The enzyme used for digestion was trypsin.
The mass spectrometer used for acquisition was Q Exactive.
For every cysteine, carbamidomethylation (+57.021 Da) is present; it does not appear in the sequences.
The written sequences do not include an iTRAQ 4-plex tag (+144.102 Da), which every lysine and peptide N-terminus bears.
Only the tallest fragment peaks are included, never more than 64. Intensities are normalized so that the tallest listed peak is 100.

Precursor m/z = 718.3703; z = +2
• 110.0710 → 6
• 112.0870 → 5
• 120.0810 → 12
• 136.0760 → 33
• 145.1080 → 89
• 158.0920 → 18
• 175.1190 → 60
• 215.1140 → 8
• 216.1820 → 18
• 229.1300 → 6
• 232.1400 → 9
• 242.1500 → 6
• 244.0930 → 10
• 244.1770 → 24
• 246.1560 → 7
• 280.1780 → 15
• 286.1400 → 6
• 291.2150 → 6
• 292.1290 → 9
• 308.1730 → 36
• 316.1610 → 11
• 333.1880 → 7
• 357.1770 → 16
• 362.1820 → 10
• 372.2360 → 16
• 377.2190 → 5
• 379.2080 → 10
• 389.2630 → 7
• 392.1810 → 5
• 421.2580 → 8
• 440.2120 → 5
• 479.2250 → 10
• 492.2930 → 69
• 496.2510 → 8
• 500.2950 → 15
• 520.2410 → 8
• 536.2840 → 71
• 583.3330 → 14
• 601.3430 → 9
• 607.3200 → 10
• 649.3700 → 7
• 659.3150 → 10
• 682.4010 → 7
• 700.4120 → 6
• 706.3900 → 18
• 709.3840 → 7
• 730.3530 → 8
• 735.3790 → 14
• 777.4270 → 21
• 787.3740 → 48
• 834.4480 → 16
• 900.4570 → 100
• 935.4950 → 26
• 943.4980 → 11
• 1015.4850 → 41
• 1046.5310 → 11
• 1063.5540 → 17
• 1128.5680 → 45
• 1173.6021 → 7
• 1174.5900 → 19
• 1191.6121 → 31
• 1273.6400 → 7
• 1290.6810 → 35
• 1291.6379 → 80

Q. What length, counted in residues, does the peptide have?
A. Residues: 11.

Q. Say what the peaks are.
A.
- y1+ +R, 175.1190
- y2+ +A, 246.1560
- y3+ +S, 333.1880
- y4+ +Y, 496.2510
- y5+ +Y, 659.3150
- y6+ +A, 730.3530
- y7+ +G, 787.3740
- y8+ +L, 900.4570
- y9+ +D, 1015.4850
- y10+ +L, 1128.5680
- b1+ +Y, 308.1730
- b2+ +L, 421.2580
- b3+ +D, 536.2840
- b4+ +L, 649.3700
- b5+ +G, 706.3900
- b6+ +A, 777.4270
- y1-NH3+, 158.0920
- y2-NH3+, 229.1300
- y3-NH3+, 316.1610
- y4-NH3+, 479.2250
- a1+, 280.1780
- internal LGA, 242.1500
- internal DLG, 286.1400
- internal GAY, 292.1290
- internal DLGA, 357.1770
- immonium R-NH3, 112.0870
- immonium Y, 136.0760
- intact tag, 145.1080

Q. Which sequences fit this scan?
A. YLDLGAYYSAR
Match confidence: 99%

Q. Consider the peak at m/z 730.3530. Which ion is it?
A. At m/z 730.3530 the ion is y6+, which denotes the last 6 residues (AYYSAR), charge 1+.